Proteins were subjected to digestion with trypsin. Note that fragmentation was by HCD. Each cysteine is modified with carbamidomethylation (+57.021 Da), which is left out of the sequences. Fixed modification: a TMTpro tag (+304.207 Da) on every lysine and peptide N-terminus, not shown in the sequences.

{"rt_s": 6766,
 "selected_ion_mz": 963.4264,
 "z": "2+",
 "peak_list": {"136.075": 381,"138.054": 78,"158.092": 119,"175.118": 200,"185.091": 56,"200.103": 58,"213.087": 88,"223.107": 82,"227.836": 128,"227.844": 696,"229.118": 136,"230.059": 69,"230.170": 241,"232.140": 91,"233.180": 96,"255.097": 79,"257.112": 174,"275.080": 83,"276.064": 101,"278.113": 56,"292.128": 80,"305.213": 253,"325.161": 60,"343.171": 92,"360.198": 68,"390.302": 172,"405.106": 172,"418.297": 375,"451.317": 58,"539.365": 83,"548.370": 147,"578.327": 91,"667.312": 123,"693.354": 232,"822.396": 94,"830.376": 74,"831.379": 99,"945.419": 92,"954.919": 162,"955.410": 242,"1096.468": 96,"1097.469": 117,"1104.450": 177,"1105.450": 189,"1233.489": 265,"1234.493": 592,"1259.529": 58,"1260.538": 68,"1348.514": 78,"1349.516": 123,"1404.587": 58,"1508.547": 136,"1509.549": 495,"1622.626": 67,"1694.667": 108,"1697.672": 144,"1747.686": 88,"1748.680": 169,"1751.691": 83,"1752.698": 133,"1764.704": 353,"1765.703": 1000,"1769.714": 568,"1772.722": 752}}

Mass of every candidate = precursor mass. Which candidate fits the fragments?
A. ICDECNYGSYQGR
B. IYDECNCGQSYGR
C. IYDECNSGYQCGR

A = ICDECNYGSYQGR.

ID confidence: 99%
Peaks accounted for: 136.075 = imm. Y, 158.092 = y1-NH3, 175.118 = y1, 232.140 = y2, 305.213 = tag ion, 343.171 = y3-NH3, 360.198 = y3, 390.302 = a1, 405.106 = internal CDE, 418.297 = b1, 578.327 = b2, 667.312 = y6, 693.354 = b3, 822.396 = b4, 830.376 = y7, 1096.468 = b6, 1097.469 = b6 iso1, 1104.450 = y9, 1105.450 = y9 iso1, 1233.489 = y10, 1259.529 = b7, 1260.538 = b7 iso1, 1348.514 = y11, 1349.516 = y11 iso1, 1508.547 = y12